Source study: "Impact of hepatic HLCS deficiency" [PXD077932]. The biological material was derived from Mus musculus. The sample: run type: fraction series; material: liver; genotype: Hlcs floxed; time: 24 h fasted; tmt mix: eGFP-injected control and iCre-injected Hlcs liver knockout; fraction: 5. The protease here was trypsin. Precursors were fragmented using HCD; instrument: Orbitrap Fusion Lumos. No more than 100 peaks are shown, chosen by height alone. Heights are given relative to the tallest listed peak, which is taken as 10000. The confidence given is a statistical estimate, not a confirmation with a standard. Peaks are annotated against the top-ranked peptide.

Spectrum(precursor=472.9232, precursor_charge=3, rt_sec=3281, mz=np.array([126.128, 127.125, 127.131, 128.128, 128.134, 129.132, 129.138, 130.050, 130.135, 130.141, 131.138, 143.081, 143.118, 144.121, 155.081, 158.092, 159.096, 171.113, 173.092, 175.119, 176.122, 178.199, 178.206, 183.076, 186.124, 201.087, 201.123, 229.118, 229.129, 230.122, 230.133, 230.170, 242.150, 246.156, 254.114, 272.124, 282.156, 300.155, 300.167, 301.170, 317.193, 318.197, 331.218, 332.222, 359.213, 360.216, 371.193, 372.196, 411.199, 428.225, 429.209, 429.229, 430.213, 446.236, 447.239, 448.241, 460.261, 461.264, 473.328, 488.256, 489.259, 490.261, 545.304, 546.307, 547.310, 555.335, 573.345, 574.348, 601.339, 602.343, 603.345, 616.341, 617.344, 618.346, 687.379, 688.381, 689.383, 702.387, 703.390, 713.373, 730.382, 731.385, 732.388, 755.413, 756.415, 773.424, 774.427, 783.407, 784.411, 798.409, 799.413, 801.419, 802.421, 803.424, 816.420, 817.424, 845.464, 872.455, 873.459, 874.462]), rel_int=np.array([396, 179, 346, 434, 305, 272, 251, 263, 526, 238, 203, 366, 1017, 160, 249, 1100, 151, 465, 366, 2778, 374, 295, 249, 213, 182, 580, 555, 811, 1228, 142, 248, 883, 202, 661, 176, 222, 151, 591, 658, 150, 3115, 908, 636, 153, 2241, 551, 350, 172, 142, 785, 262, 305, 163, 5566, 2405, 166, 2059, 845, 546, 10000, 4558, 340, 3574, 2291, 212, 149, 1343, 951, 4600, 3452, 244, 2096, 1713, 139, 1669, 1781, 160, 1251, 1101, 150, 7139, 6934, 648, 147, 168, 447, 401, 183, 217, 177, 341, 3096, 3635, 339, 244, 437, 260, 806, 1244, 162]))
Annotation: b2 = 488.256 | b4 = 730.382 | y4 = 446.236 | b3 = 601.339 | b2 13C = 489.259 | y5 = 545.304 | b3 13C = 602.343 | y3 = 317.193 | b5 = 801.419 | y1 = 175.119 | y4 13C = 447.239 | y5 13C = 546.307 | b1 = 359.213 | y6 = 616.341 | a2 = 460.261 | y6 13C = 617.344 | y7 = 687.379 | a3 = 573.345 | a4 = 702.387 | y2-NH3 = 229.129 | a4 13C = 703.390 | y1-NH3 = 158.092 | internal AV-CO = 143.118 | a3 13C = 574.348 | y3 13C = 318.197 | whole tag = 230.170 | a2 13C = 461.264 | internal VE = 229.118 | b6 = 872.455 | y4-H2O = 428.225 | y2 = 246.156 | y3-NH3 = 300.167 | a1 = 331.218 | internal AVE = 300.155 | internal EA = 201.087 | internal VE-CO = 201.123 | b1 13C = 360.216 | tag reporter = 130.135 | internal AV = 171.113 | a5 = 773.424 | tag reporter = 128.128 | a5 13C = 774.427 | tag reporter = 126.128 | y1 13C = 176.122 | internal AA = 143.081 | internal EA-CO = 173.092 | internal EAAV = 371.193 | tag reporter = 127.131 | b2 13C2 = 490.261 | tag reporter = 128.134 | y4-H2O 13C = 429.229 | tag reporter = 129.132 | y4-NH3 = 429.209 | tag reporter = 129.138 | y2-NH3 13C = 230.133 | y8 = 816.420 | b3 13C2 = 603.345 | tag reporter = 130.141 | internal EAA = 272.124 | internal EA-H2O = 183.076 | y5 13C2 = 547.310 | tag reporter = 131.138 | internal AAV = 242.150 | b5-H2O = 783.407 | tag reporter = 127.125 | y8-H2O = 798.409 | internal EAA-H2O = 254.114 | internal EAAV 13C = 372.196 | y4 13C2 = 448.241 | y4-NH3 13C = 430.213 | internal AV-CO 13C = 144.121 | a1 13C = 332.222 | y1-NH3 13C = 159.096 | y3-NH3 13C = 301.170 | internal VE 13C = 230.122 | y6 13C2 = 618.346
Leading candidate: [TMT6plex]-EEIEAAVEAAR, 0.99
Elemental formula: C57[13C]4H102N15[15N]O22; Theoretical neutral mass: 1415.7459 Da; Mass error: +1.3 ppm; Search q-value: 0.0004; Observed mass: 1415.748 Da; Order not fixed by the main ion series: none